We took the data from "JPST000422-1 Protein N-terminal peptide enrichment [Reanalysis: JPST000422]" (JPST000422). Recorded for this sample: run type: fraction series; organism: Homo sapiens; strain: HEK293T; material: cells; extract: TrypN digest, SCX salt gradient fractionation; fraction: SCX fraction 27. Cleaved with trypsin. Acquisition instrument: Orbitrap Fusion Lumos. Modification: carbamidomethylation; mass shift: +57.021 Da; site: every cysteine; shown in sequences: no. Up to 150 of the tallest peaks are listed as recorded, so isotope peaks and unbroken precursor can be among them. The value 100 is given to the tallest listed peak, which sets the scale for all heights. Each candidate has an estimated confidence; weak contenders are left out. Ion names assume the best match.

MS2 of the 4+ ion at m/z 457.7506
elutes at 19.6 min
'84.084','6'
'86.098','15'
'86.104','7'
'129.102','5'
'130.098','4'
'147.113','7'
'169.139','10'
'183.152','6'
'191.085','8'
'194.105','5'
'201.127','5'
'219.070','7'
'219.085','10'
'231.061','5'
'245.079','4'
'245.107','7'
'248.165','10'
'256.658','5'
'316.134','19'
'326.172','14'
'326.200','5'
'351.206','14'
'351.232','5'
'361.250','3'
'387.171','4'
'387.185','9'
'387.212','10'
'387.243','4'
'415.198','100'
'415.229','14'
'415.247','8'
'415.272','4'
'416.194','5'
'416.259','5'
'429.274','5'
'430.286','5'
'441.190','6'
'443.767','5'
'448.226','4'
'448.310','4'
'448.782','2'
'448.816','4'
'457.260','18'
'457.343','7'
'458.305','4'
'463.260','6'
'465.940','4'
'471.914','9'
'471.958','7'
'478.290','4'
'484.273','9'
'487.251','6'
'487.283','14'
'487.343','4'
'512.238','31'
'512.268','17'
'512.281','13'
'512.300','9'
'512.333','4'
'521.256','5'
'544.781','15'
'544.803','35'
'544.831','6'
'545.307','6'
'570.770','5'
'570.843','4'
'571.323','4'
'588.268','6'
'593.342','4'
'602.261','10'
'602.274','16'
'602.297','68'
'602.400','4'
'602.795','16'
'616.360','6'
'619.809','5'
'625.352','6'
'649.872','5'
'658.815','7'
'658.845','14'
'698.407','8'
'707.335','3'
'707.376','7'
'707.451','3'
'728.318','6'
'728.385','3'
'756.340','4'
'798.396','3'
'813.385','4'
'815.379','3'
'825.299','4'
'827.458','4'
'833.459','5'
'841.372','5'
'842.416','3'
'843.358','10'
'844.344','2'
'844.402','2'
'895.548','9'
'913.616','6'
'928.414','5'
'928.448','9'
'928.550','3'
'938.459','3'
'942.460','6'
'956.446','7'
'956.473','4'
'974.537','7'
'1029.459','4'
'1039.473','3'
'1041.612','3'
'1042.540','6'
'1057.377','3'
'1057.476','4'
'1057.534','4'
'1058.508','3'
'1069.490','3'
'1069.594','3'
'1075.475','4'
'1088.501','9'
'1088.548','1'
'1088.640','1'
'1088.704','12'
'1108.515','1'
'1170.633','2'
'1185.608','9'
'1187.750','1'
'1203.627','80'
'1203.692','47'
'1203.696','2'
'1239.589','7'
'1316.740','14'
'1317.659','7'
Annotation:
147.113	y1 +K
248.165	y2 +T
361.250	y3 +L
616.360	y6 +PAS
443.767	y8(2+) +NR
487.283	y9(2+) +S
1088.548	y10 +D
544.781	y10(2+)
1203.627	y11 +D
602.297	y11(2+)
1316.740	y12 +L
658.845	y12(2+)
707.376	y13(2+) +P
471.914	y13(3+)
219.085	b2 +M(ox)A
316.134	b3 +P
415.198	b4 +V
512.268	b5 +P
625.352	b6 +L
942.460	b9 +DDS
129.102	y1-18
430.286	y4-18
478.290	y9-18(2+)
1185.608	y11-18
351.206	b4-64
1039.473	b10-17
191.085	a2
387.212	a4
201.127	internal SL
231.061	internal DD
326.172	internal PLD
84.084	immonium K-17
86.098	immonium L/I
602.795	y11(2+) M+1
Proposed peptide: M(ox)APVPLDDSNRPASLTK [99%]
Modified residues: oxidation on M1
Theoretical neutral mass: 1826.9196 Da
Matched intensity: 45%
Backbone bonds with an ion: 12 of 16
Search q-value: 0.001